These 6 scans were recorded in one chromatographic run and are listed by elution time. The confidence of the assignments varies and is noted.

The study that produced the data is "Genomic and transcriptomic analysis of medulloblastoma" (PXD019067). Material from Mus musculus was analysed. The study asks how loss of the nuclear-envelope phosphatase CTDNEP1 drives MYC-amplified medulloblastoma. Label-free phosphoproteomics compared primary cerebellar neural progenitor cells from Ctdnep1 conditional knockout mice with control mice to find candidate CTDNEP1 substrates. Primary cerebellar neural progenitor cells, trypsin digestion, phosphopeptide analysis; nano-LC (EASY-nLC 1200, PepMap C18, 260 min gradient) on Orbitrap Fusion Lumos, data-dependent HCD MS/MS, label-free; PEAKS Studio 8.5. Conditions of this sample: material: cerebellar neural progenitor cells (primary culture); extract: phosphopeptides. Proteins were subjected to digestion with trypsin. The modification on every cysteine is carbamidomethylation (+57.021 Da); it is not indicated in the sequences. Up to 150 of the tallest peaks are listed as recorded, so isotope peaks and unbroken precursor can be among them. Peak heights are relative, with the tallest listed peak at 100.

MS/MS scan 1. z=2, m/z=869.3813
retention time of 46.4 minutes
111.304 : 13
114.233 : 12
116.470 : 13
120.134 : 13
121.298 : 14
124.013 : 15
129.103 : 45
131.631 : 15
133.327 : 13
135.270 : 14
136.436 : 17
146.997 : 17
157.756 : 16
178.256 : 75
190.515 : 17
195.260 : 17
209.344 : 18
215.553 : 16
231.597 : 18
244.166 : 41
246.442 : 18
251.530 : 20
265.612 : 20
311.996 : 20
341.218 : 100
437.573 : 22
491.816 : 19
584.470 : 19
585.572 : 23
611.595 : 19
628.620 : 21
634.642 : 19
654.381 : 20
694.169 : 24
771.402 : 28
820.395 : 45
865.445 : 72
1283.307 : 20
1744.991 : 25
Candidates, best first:
  TTPS(+79.97)PKT(+79.97)PPGSGEPPK: 15%
  TT(+79.97)PSPKT(+79.97)PPGSGEPPK: 15%
  T(+79.97)TPSPKT(+79.97)PPGSGEPPK: 10%
  T(+79.97)TPS(+79.97)PKTPPGSGEPPK: 5%
Fragment annotation for the leading candidate: 129.10 y(1)-18 | 244.17 y(2) | 341.22 y(3) | 820.40 parent-98^2 | 865.45 y(9)

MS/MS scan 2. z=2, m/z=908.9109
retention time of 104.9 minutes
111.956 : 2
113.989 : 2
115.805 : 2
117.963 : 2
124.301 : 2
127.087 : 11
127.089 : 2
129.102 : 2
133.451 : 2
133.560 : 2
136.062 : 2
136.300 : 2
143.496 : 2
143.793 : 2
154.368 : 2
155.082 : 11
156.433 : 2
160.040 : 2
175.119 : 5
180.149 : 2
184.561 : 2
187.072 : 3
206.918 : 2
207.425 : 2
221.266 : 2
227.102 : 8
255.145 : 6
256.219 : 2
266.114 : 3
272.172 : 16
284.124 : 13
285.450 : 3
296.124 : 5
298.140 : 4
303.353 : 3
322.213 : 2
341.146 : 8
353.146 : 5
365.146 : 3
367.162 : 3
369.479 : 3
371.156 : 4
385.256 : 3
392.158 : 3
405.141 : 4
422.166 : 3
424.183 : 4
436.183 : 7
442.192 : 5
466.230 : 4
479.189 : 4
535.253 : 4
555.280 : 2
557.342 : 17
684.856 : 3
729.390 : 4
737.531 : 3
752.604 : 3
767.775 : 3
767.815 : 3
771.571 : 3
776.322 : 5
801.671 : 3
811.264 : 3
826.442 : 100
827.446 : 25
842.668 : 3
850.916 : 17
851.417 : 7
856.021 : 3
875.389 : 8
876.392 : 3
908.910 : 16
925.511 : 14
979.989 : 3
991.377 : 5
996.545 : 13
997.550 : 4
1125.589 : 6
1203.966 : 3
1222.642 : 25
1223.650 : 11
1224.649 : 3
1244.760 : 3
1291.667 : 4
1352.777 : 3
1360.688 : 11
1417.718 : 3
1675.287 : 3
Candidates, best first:
  GPEGSS(+79.97)PEAVPGDATIPR: 85%
  GPEGS(+79.97)SPEAVPGDATIPR: 10%
Chemical formula: C73H118N21O31P
Calculated mass: 1815.8040 Da
Source protein: Polyamine-modulated factor 1 (Pmf1, Q9CPV5)
Location: 14-31
Stretches of unproven order: G1-P2, S5-S6, G12-D13, A14-T15
Fragment annotation for the leading candidate: 127.09 a(2) | 155.08 b(2) | 175.12 y(1) | 187.07 int. EG | 227.10 int. PE | 255.15 y(2)-17 | 266.11 b(3)-18 | 272.17 y(2) | 284.12 b(3) | 298.14 int. PEA | 341.15 b(4) | 371.16 int. PEGS | 385.26 y(3) | 442.19 int. PGDAT | 555.28 int. PGDATI | 557.34 y(5) | 729.39 y(7) | 826.44 y(8) | 827.45 y(8) iso1 | 908.91 parent^2 | 925.51 y(9) | 991.38 b(10) | 996.55 y(10) | 997.55 y(10) iso1 | 1125.59 y(11) | 1222.64 y(12) | 1223.65 y(12) iso1 | 1224.65 y(12) iso2 | 1291.67 y(13)-98

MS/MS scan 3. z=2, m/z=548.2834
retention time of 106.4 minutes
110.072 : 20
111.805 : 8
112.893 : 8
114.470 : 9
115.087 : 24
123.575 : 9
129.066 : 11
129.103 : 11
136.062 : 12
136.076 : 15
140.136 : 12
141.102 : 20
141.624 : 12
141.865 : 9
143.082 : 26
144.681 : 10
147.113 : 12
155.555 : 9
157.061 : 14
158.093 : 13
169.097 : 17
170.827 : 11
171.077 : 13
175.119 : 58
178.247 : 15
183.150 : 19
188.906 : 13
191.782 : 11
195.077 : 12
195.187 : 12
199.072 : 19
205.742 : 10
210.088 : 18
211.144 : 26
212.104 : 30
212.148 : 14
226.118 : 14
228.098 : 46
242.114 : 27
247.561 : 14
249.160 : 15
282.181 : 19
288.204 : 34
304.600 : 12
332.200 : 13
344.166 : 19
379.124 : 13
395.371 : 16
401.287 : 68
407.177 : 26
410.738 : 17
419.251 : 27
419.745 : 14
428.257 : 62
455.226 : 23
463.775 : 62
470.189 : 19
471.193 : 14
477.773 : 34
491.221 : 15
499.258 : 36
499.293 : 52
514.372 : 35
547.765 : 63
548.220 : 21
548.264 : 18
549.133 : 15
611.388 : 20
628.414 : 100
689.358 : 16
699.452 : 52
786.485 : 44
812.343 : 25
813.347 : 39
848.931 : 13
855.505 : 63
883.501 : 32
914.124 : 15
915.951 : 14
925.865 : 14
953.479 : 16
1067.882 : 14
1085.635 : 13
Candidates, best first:
  AAS(+79.97)SANLLLR: 98%
Chemical formula: C43H79N14O17P
Calculated mass: 1094.5485 Da
Source protein: Echinoderm microtubule-associated protein-like 3 (Eml3, Q8VC03)
Location: 175-184
Stretches of unproven order: none
Fragment annotation: 115.09 a(2) | 143.08 b(2) | 158.09 y(1)-17 | 175.12 y(1) | 212.10 b(3)-98 | 288.20 y(2) | 401.29 y(3) | 428.26 y(8)-98^2 | 463.78 y(9)-98^2 | 499.29 parent-98^2 | 514.37 y(4) | 611.39 y(5)-17 | 628.41 y(5) | 699.45 y(6) | 786.49 y(7) | 855.51 y(8)-98 | 953.48 y(8)

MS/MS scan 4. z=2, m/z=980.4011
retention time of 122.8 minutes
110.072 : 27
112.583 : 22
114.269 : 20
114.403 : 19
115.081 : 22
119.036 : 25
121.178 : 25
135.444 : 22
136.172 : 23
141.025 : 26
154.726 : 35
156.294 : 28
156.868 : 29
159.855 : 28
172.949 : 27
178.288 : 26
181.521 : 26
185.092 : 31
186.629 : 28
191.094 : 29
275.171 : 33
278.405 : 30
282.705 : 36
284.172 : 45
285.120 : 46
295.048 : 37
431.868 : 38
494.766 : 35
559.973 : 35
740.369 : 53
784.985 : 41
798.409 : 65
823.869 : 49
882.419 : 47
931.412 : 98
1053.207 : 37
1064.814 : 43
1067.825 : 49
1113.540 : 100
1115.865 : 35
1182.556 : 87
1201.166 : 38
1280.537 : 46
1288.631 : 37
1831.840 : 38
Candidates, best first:
  TNS(+79.97)PSIS(+79.97)PSMLSNAEHK: 85%
  T(+79.97)NSPSIS(+79.97)PSMLSNAEHK: 5%
Chemical formula: C74H124N22O34P2S
Calculated mass: 1958.7846 Da
Source protein: Ataxin-2 (Atxn2, O70305)
Location: 830-846
Stretches of unproven order: T1-I6, P8-M10, L11-E15, H16-K17
Fragment annotation for the leading candidate: 110.07 immonium H | 284.17 y(2) | 285.12 b(3)-98 | 740.37 y(14)-98^2 | 798.41 y(7) | 823.87 y(15)-98^2 | 931.41 parent-98^2 | 1113.54 y(10) | 1182.56 y(11)-98 | 1280.54 y(11)

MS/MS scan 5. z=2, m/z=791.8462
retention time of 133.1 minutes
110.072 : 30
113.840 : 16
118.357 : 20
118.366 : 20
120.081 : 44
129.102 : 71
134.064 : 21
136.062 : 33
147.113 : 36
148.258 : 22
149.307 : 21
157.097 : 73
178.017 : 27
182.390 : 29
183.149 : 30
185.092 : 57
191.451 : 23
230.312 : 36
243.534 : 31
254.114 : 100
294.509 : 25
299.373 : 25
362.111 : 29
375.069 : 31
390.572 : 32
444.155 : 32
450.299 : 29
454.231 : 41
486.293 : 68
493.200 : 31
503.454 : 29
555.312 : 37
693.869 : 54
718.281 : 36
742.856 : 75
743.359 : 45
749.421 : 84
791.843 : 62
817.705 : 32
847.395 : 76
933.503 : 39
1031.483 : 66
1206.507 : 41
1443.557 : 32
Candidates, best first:
  SPSLS(+79.97)PSPPS(+79.97)PIEK: 50%
  SPS(+79.97)LSPSPPS(+79.97)PIEK: 35%
Source protein: Microtubule-associated protein 1B (Map1b, P14873)
Location: 1251-1264
Fragment annotation for the leading candidate: 129.10 y(1)-18 | 147.11 y(1) | 157.10 a(2) | 185.09 b(2) | 254.11 b(3)-18 | 362.11 int. PPS(+79.97) | 454.23 b(5)-98 | 486.29 y(4) | 555.31 y(5)-98 | 718.28 b(7)-18 | 742.86 parent-98^2 | 743.36 parent-98^2 iso1 | 749.42 y(7)-98 | 791.84 parent^2 | 847.40 y(7) | 933.50 y(9)-98 | 1031.48 y(9)

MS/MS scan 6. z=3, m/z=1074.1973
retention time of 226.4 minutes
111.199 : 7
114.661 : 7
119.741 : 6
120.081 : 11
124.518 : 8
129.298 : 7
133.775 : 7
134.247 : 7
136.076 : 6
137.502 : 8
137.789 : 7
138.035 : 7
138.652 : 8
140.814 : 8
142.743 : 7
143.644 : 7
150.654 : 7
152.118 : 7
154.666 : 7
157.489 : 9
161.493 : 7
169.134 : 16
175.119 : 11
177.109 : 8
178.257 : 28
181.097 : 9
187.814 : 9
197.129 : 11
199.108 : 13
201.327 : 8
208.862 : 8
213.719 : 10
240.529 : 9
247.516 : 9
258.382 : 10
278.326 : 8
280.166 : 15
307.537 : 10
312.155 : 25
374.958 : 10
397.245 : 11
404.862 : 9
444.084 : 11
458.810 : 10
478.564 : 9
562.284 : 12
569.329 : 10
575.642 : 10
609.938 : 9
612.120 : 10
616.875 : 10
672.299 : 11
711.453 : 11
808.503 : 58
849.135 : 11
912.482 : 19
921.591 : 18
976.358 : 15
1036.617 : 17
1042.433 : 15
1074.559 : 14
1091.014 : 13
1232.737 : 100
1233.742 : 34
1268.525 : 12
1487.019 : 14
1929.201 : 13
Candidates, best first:
  VAGEAAETDS(+79.97)EPEPEPTVVPVDLPPLVVQR: 55%
  VAGEAAET(+79.97)DSEPEPEPTVVPVDLPPLVVQR: 20%
  VAGEAAETDSEPEPEPT(+79.97)VVPVDLPPLVVQR: 15%
Source protein: Biogenesis of lysosome-related organelles complex 1 subunit 3 (Bloc1s3, Q5U5M8)
Location: 52-81
Fragment annotation for the leading candidate: 175.12 y(1) | 312.16 int. PVD | 397.25 int. PTVV | 616.88 y(11)^2 | 711.45 y(6) | 808.50 y(7) | 921.59 y(8) | 1036.62 y(9) | 1042.43 b(11)-98 | 1232.74 y(11) | 1233.74 y(11) iso1 | 1268.53 b(13)-98